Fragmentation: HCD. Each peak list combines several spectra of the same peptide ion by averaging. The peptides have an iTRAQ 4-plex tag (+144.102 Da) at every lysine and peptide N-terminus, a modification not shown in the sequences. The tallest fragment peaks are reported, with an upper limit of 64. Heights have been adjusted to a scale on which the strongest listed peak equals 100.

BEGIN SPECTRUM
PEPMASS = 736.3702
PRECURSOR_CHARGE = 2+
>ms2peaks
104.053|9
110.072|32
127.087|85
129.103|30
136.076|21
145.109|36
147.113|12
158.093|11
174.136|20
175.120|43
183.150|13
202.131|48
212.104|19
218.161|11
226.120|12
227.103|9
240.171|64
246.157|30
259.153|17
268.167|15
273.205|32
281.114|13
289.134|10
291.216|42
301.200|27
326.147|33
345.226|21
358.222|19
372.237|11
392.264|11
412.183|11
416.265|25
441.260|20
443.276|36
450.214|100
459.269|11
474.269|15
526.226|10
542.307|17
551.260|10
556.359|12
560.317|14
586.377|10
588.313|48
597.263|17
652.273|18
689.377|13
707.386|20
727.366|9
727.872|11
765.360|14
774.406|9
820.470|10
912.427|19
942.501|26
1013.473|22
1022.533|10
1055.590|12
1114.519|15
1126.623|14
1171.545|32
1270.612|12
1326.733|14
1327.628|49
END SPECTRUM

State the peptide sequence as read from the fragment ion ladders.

Precursor record: m/z 736.3702 | charge 2+ | neutral mass 1470.726 Da.

Take water plus a proton (19.018) as the start and read the y series from the C-terminus:
y1 175.120: +156.102 = R
y? 450.214: +275.094 = a gap, perhaps M(+15.99) + Q
y? 652.273: +202.059 = a gap, perhaps A + M, or C + V, or D + S
y? 765.360: +113.087 = L/I
y? 912.427: +147.067 = F
y? 1013.473: +101.046 = T
y? 1114.519: +101.046 = T
y? 1171.545: +57.026 = G
y? 1270.612: +99.067 = V
Between the last y ion and the whole peptide (MH+): 201.12 = G with the terminal +144.10

b series (read from the N-terminus; start 1.007, a proton):
b1 202.131: +201.124 = G with the terminal +144.10
b2 301.200: +99.069 = V
b3 358.222: +57.022 = G
b4 459.269: +101.047 = T
b5 560.317: +101.048 = T
b6 707.386: +147.069 = F
b7 820.470: +113.084 = L/I
b9 1022.533: +202.063 = a gap, perhaps A + M, or C + V, or D + S

These steps get as far as GVGTTFL<gap 202.063><gap 275.094>R, leaving the gaps open. Mass does not tell L from I, so L stands for either.

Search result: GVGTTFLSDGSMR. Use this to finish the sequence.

SD weighs 202.059, for the gap of 202.063.
GSM weighs 275.094, for the gap of 275.094.
The whole peptide comes to 1470.726 Da, against 1470.726 measured.

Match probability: 0.99
Peak identities:
imm. M 104.053
whole tag 145.109
y1-NH3 158.093
a1 174.136
y1 175.120
b1 202.131
a2 273.205
y2-NH3 289.134
b2 301.200
b3 358.222
b4-H2O 441.260
y4 450.214
b4 459.269
b5-H2O 542.307
b5 560.317
y6 652.273
b6-H2O 689.377
b6 707.386
precursor-H2O^2 727.366
precursor-H2O^2 isotope 727.872
y7 765.360
b7 820.470
y8 912.427
y9 1013.473
b9 1022.533
y10 1114.519
y11 1171.545
y12 1270.612